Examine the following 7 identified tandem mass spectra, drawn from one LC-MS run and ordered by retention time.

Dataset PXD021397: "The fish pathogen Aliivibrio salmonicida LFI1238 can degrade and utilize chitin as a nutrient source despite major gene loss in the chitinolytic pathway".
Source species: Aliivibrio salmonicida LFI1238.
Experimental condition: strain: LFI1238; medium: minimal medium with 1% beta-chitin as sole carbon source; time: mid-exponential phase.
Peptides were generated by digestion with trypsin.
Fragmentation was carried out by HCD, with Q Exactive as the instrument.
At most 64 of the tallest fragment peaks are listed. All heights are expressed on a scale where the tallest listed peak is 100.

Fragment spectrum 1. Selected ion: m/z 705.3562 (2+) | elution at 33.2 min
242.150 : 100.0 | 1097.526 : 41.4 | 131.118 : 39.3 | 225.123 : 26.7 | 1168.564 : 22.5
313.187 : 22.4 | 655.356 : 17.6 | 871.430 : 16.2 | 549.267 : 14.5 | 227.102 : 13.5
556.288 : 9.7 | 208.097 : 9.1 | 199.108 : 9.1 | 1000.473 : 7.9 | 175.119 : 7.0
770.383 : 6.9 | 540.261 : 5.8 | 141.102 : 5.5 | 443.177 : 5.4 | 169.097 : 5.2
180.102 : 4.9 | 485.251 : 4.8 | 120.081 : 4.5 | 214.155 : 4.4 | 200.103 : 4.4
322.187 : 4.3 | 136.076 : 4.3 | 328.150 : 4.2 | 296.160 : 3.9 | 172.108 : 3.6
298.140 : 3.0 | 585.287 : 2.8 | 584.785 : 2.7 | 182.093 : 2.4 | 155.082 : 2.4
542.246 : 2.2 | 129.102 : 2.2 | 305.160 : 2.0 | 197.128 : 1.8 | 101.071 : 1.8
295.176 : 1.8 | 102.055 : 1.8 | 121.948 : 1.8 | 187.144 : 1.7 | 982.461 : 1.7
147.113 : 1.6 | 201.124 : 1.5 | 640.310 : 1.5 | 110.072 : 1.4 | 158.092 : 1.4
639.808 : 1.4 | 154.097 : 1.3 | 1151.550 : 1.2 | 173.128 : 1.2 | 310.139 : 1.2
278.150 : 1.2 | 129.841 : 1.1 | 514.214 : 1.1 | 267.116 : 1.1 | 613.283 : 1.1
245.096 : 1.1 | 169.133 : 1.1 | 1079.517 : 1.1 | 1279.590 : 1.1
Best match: LQAPETDVAYFR 0.99
Monoisotopic mass: 1408.6987 Da
Source protein: Transcription antitermination protein NusB (nusB, B6EIA0)
Assigned peaks: 101.07 [immonium Q]; 102.06 [immonium E]; 120.08 [immonium F]; 136.08 [immonium Y]; 141.10 [internal AP-CO]; 158.09 [y1-NH3]; 169.10 [internal AP]; 172.11 [internal QA-CO]; 175.12 [y1]; 199.11 [internal PE-CO]; 200.10 [internal QA]; 214.16 [a2]; 225.12 [b2-NH3]; 227.10 [internal PE]; 242.15 [b2]; 295.18 [b3-H2O]; 296.16 [b3-NH3]; 298.14 [internal APE]; 305.16 [y2-NH3]; 310.14 [internal PET-H2O]; 313.19 [b3]; 322.19 [y2]; 328.15 [internal PET]; 443.18 [internal PETD]; 485.25 [y3]; 540.26 [y9-H2O^2]; 542.25 [internal PETDV]; 549.27 [y9^2]; 556.29 [y4]; 584.79 [y10^2]; 585.29 [y10^2 isotope]; 613.28 [internal PETDVA]; 639.81 [y11-H2O^2]; 640.31 [y11-H2O^2 isotope]; 655.36 [y5]; 770.38 [y6]; 871.43 [y7]; 982.46 [y8-H2O]; 1000.47 [y8]; 1079.52 [y9-H2O]; 1097.53 [y9]; 1168.56 [y10]; 1279.59 [y11-NH3]

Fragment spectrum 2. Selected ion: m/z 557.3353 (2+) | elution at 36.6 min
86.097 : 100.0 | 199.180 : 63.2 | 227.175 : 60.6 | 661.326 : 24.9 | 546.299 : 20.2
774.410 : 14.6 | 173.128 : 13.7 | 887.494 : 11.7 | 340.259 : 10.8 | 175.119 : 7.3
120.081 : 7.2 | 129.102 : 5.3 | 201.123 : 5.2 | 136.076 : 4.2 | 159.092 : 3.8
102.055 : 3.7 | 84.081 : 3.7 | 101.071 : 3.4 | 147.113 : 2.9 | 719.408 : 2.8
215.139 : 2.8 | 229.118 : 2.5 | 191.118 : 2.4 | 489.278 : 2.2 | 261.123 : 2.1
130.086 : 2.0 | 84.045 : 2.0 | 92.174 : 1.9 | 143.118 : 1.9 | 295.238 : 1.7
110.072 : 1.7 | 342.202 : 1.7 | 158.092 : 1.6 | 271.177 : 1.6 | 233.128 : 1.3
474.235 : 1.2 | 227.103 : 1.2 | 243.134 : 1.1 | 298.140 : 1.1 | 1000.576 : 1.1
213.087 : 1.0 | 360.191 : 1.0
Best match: ILLIDGGGSLR 0.99
Monoisotopic mass: 1112.6554 Da
Source protein: Regulator of ribonuclease activity A (rraA, B6EPM3)
Assigned peaks: 86.10 [immonium L/I]; 158.09 [y1-NH3]; 173.13 [internal SL-CO]; 175.12 [y1]; 199.18 [a2]; 201.12 [internal SL]; 227.18 [b2]; 229.12 [internal ID]; 271.18 [y2-NH3]; 340.26 [b3]; 342.20 [internal LID]; 489.28 [y5]; 546.30 [y6]; 661.33 [y7]; 774.41 [y8]; 887.49 [y9]; 1000.58 [y10]

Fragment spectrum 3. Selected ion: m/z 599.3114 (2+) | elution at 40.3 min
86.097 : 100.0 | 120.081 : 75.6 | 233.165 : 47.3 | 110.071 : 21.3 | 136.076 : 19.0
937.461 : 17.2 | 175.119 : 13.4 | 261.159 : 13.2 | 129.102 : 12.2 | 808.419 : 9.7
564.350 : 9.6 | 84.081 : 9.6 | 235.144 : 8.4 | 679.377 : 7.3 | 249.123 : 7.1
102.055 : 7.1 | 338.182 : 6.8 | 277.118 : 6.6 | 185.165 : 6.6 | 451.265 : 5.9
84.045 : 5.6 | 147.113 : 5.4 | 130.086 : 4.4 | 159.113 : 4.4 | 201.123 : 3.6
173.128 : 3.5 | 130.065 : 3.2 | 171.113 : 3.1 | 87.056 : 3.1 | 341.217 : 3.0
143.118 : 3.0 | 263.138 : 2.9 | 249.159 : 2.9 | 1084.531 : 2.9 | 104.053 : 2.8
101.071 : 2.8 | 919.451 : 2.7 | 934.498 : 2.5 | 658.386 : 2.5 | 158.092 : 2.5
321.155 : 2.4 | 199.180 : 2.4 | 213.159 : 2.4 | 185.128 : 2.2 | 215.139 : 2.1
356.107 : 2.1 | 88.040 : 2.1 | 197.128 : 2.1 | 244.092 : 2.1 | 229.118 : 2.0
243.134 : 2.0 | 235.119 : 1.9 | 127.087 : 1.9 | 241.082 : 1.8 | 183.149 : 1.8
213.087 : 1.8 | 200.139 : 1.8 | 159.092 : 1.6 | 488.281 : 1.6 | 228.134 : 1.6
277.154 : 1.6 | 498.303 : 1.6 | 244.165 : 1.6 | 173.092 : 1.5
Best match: LFEEDLIYR 0.99
Monoisotopic mass: 1196.6077 Da
Source protein: Valine--tRNA ligase (valS, B6EMT0)
Assigned peaks: 84.05 [immonium E-H2O]; 86.10 [immonium L/I]; 88.04 [immonium D]; 102.06 [immonium E]; 120.08 [immonium F]; 136.08 [immonium Y]; 158.09 [y1-NH3]; 175.12 [y1]; 201.12 [internal DL-CO]; 229.12 [internal DL]; 233.17 [a2]; 249.12 [internal FE-CO]; 249.16 [internal IY-CO]; 261.16 [b2]; 277.12 [internal FE]; 277.15 [internal IY]; 321.16 [y2-NH3]; 338.18 [y2]; 451.27 [y3]; 564.35 [y4]; 679.38 [y5]; 808.42 [y6]; 919.45 [y7-H2O]; 937.46 [y7]; 1084.53 [y8]

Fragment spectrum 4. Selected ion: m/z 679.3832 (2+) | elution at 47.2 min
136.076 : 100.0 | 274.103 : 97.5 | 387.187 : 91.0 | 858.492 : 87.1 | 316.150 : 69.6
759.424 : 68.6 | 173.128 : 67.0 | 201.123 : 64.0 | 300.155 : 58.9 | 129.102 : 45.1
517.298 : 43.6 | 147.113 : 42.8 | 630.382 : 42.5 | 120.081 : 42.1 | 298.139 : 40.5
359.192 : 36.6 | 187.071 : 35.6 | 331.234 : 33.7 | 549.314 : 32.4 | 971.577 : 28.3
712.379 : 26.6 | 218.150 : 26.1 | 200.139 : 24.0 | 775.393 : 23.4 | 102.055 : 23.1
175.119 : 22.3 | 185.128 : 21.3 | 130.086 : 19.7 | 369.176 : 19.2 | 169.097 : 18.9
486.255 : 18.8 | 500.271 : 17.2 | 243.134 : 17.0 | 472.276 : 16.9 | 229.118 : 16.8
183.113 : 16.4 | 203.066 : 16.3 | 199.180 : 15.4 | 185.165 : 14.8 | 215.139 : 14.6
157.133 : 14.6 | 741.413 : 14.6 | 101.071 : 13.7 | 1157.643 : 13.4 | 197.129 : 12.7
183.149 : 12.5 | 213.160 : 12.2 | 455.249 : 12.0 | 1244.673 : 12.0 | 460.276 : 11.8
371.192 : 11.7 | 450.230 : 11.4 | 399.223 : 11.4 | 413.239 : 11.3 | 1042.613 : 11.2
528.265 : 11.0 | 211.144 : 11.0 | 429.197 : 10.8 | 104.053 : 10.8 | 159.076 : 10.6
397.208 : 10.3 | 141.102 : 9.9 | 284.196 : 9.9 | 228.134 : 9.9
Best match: ISDALVELGELAK 0.99
Monoisotopic mass: 1356.7500 Da
Source protein: Isocitrate dehydrogenase [NADP] (icd, B6EIM0)
Assigned peaks: 102.06 [immonium E]; 129.10 [y1-H2O]; 130.09 [y1-NH3]; 147.11 [y1]; 157.13 [internal AL-CO]; 159.08 [internal DA-CO]; 173.13 [a2]; 183.11 [b2-H2O]; 185.13 [internal AL]; 185.17 [internal LV-CO]; 187.07 [internal DA]; 200.14 [y2-H2O]; 201.12 [b2]; 203.07 [internal SD]; 213.16 [internal LV]; 215.14 [internal EL-CO]; 218.15 [y2]; 229.12 [internal VE]; 243.13 [internal EL]; 274.10 [internal SDA]; 284.20 [internal ALV]; 298.14 [b3-H2O]; 300.16 [internal DAL]; 316.15 [b3]; 331.23 [y3]; 359.19 [a4]; 369.18 [b4-H2O]; 371.19 [internal GELA]; 387.19 [b4]; 399.22 [internal DALV]; 413.24 [internal ALVE]; 429.20 [internal ELGE]; 460.28 [y4]; 472.28 [a5]; 500.27 [b5]; 517.30 [y5]; 630.38 [y6]; 741.41 [y7-H2O]; 759.42 [y7]; 858.49 [y8]; 971.58 [y9]; 1042.61 [y10]; 1157.64 [y11]; 1244.67 [y12]

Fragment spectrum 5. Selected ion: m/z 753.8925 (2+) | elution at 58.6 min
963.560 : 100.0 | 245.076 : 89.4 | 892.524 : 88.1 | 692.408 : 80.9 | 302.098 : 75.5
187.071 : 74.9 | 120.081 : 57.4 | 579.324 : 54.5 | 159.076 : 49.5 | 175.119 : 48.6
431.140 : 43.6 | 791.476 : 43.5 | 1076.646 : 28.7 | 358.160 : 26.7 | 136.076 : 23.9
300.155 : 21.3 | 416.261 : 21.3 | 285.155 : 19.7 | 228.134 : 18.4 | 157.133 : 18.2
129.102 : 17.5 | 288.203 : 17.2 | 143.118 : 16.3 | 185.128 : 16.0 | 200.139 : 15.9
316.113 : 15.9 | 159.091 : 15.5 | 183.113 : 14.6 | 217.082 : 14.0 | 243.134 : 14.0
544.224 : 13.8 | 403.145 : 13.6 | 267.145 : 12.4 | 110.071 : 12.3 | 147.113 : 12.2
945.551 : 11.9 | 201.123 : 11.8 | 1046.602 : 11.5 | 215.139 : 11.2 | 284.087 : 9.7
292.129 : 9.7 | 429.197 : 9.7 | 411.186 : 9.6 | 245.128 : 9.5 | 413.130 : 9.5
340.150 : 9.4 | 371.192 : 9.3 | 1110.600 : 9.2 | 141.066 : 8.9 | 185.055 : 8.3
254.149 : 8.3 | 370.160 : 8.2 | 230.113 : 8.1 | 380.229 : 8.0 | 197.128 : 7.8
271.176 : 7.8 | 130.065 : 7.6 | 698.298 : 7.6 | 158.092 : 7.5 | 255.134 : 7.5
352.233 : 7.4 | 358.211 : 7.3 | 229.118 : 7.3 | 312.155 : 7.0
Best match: DADELATVLYQLR 0.99
Monoisotopic mass: 1505.7726 Da
Source protein: Flagellar biosynthesis protein FlhF (flhF, B6EJC2)
Assigned peaks: 136.08 [immonium Y]; 157.13 [internal LA-CO]; 158.09 [y1-NH3]; 159.08 [a2]; 175.12 [y1]; 183.11 [internal TV-H2O]; 185.13 [internal LA]; 187.07 [b2]; 201.12 [internal TV]; 215.14 [internal EL-CO]; 217.08 [internal DE-CO]; 243.13 [internal EL]; 245.08 [internal DE]; 271.18 [y2-NH3]; 284.09 [b3-H2O]; 288.20 [y2]; 292.13 [internal YQ]; 302.10 [b3]; 316.11 [internal ADE]; 340.15 [internal DEL-H2O]; 358.16 [internal DEL]; 403.15 [a4]; 413.13 [b4-H2O]; 416.26 [y3]; 429.20 [internal ADEL]; 431.14 [b4]; 544.22 [b5]; 579.32 [y4]; 692.41 [y5]; 698.30 [b7-H2O]; 791.48 [y6]; 892.52 [y7]; 945.55 [y8-H2O]; 963.56 [y8]; 1076.65 [y9]

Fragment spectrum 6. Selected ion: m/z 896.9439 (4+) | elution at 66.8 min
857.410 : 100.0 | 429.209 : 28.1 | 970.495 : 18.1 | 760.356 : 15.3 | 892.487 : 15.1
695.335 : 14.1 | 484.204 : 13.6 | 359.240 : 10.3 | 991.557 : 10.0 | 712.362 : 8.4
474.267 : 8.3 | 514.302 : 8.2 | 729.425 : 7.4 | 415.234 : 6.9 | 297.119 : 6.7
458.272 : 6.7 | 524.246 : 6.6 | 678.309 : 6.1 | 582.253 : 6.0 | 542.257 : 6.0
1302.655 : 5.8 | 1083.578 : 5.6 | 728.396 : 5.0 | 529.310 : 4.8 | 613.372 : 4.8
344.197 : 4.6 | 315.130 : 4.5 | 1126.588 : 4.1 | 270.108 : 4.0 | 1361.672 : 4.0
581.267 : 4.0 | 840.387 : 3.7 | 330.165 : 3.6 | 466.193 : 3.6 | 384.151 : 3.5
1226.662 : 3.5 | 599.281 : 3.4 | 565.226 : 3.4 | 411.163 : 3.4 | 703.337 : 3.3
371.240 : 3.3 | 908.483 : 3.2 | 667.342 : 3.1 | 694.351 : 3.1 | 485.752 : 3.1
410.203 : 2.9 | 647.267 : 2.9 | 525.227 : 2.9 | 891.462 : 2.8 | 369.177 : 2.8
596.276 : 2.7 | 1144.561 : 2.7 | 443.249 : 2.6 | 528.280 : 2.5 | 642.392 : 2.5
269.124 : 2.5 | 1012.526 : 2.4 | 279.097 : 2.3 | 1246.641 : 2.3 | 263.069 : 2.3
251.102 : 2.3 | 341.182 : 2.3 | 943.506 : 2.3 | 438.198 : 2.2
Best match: EANNLGIPVFAVVDTNSNPDGVDYIIPGNDDAIR 0.90
Monoisotopic mass: 3583.7431 Da
Source protein: Small ribosomal subunit protein uS2 (rpsB, B6EK57)
Assigned peaks: 251.10 [internal DY-CO]; 269.12 [internal PGN]; 270.11 [internal PDG]; 279.10 [internal DY]; 297.12 [b3-H2O]; 315.13 [b3]; 344.20 [internal PVF]; 359.24 [y3]; 369.18 [internal PDGV]; 384.15 [internal NPDG]; 411.16 [b4-H2O]; 415.23 [internal PVFA]; 429.21 [y8^2]; 474.27 [y4]; 484.20 [internal PDGVD]; 485.75 [y9^2]; 514.30 [internal PVFAV]; 524.25 [b5-H2O]; 525.23 [b5-NH3]; 542.26 [b5]; 581.27 [b6-H2O]; 582.25 [b6-NH3]; 599.28 [b6]; 613.37 [internal PVFAVV]; 647.27 [internal PDGVDY]; 694.35 [b7-H2O]; 695.34 [b7-NH3]; 703.34 [y6]; 712.36 [b7]; 760.36 [y7]; 840.39 [y8-NH3]; 857.41 [y8]; 891.46 [b9-NH3]; 908.48 [b9]; 970.50 [y9]; 1083.58 [y10]; 1126.59 [b11]; 1246.64 [y11]; 1361.67 [y12]
Another precursor seems to contribute: TIDLIKEDLGQIDM[Oxidation]VVYSLASPVR, charge 3, m/z 897.81; its peaks: 330.17 [b3]; 371.24 [y3]; 443.25 [b4]; 458.27 [y4]; 529.31 [y5]; 642.39 [y6]; 729.43 [y7]; 892.49 [y8]; 991.56 [y9]; 1226.66 [b11]

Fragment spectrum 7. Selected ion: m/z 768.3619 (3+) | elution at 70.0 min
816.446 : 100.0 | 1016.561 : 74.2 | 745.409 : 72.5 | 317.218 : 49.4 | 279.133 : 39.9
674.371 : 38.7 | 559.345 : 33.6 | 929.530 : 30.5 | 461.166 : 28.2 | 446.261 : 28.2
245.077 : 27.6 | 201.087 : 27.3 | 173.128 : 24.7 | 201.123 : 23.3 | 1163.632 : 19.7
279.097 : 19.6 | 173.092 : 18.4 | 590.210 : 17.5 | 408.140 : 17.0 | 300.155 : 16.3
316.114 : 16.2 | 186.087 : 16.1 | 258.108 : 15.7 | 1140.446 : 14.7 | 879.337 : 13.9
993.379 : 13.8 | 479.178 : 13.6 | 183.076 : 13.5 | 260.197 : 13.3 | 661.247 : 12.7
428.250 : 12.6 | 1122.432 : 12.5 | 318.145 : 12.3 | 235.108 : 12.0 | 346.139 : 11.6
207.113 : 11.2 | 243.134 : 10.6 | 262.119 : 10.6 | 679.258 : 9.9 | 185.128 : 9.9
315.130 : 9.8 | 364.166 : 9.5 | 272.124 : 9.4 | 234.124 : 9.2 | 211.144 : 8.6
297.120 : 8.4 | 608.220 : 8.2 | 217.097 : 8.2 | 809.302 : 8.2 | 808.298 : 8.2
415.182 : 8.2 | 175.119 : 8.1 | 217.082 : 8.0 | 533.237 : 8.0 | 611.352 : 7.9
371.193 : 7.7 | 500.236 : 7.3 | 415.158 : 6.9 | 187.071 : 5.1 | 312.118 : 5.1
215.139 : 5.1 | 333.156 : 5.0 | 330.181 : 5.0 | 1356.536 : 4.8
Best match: EAYDEAEANFFSLAADIEGLK 0.99
Monoisotopic mass: 2302.0641 Da
Source protein: Multidrug transporter, HlyD family (VSAL_I0090, B6EP36)
Assigned peaks: 173.09 [a2]; 173.13 [internal SL-CO]; 183.08 [b2-H2O]; 185.13 [internal LA]; 186.09 [internal AN]; 187.07 [internal AD]; 201.09 [b2]; 201.12 [internal SL]; 207.11 [internal AY-CO]; 215.14 [internal IE-CO]; 217.08 [internal DE-CO]; 234.12 [internal NF-CO]; 235.11 [internal AY]; 243.13 [internal IE]; 245.08 [internal DE]; 258.11 [internal AAD]; 260.20 [y2]; 262.12 [internal NF]; 272.12 [internal AEA]; 279.10 [internal YD]; 297.12 [internal EAN-H2O]; 300.16 [internal ADI]; 315.13 [internal EAN]; 316.11 [internal DEA]; 317.22 [y3]; 333.16 [internal ANF]; 346.14 [b3-H2O]; 371.19 [internal LAAD]; 408.14 [internal YDE]; 415.18 [internal DIEG]; 428.25 [y4-H2O]; 446.26 [y4]; 461.17 [b4-H2O]; 479.18 [b4]; 559.35 [y5]; 590.21 [b5-H2O]; 608.22 [b5]; 661.25 [b6-H2O]; 674.37 [y6]; 679.26 [b6]; 745.41 [y7]; 808.30 [b7]; 809.30 [b7 isotope]; 816.45 [y8]; 879.34 [b8]; 929.53 [y9]; 993.38 [b9]; 1016.56 [y10]; 1122.43 [b10-H2O]; 1140.45 [b10]; 1163.63 [y11]; 1356.54 [b12-H2O]